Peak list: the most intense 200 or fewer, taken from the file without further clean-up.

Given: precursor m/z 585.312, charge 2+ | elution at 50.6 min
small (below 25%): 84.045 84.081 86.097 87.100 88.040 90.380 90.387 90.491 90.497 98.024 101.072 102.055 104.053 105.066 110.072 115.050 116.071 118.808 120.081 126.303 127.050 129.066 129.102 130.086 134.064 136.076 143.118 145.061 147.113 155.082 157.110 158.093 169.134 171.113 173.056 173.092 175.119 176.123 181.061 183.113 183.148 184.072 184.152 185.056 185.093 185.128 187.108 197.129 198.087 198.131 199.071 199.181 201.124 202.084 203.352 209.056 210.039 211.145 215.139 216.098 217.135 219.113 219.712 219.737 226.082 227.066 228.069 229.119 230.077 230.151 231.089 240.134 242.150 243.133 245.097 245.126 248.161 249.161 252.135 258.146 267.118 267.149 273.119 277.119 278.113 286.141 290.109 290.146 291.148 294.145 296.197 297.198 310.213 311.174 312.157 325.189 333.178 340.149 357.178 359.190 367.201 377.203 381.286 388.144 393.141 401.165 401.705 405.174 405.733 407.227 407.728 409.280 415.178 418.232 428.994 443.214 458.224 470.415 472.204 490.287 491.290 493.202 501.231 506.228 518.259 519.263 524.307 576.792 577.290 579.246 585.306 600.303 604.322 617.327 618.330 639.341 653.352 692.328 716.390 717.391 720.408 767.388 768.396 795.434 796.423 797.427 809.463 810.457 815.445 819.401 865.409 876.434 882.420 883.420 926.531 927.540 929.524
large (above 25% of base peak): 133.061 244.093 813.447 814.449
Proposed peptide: DQIPVVLDDR, secure, 99%
Modified residues: none | Elemental formula: C50H84N14O18 | Cleavages seen: 8 of 9 | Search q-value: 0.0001 | From protein: Stretchin-Mlck, isoform R (Strn-Mlck, A1ZA73) | Protein positions: 851-860 | Protein's organism: Drosophila melanogaster | Order not fixed by the main ion series: D1-Q2
What each peak is: immonium Q-NH3 (84.045); immonium L/I (86.097); immonium L/I isotope (87.100); a1 (88.040); immonium Q (101.072); y1-H2O (157.110); y1-NH3 (158.093); internal PV-CO (169.134); y1 (175.119); y1 isotope (176.123); internal IP-CO (183.148); internal IP-CO isotope (184.152); internal PV (197.129); internal PV isotope (198.131); internal LD-CO (201.124); internal IP (211.145); a2 (216.098); b2-H2O (226.082); b2-NH3 (227.066); b2-NH3 isotope (228.069); internal LD (229.119); internal QI (242.150); b2 (244.093); b2 isotope (245.097); y2-NH3 (273.119); y2 (290.146); y2 isotope (291.148); internal PVV (296.197); internal PVV isotope (297.198); internal IPV (310.213); b3-NH3 (340.149); b3 (357.178); y3-NH3 (388.144); y3 (405.174); y7^2+ (407.227); y7^2+ isotope (407.728); internal IPVV (409.280); internal VLDD (443.214); y4-NH3 (501.231); y4 (518.259); y4 isotope (519.263); internal PVVLD (524.307); y5-NH3 (600.303); y5 (617.327); y5 isotope (618.330); y6 (716.390); y6 isotope (717.391); y7-H2O (795.434); y7-NH3 (796.423); y7-NH3 isotope (797.427); y7 (813.447); y7 isotope (814.449); y8 (926.531); y8 isotope (927.540)

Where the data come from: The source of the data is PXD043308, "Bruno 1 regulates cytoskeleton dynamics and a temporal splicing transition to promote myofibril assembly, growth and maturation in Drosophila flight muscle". Sample origin: Drosophila melanogaster. Sample details: material: flight muscle. The sample was digested using trypsin. How were the spectra acquired? On Q Exactive HF, using HCD.